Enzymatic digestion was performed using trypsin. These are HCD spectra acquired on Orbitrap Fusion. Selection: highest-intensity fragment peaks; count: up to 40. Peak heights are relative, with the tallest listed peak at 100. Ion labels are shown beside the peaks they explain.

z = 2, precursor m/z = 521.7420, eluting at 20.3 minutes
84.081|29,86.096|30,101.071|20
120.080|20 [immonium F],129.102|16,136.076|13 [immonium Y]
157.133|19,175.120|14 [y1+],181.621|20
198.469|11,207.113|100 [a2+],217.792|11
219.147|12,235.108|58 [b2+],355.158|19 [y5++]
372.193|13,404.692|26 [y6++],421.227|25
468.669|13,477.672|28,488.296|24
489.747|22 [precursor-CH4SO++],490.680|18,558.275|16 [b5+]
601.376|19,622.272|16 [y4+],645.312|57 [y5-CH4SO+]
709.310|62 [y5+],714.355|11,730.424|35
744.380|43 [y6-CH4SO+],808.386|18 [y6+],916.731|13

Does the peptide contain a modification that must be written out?
Yes, list oxidation on M6.

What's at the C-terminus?
R (arginine).

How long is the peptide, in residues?
It has 8 residues.

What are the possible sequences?
SFVSHM[Oxidation]YR
Certainty: 98%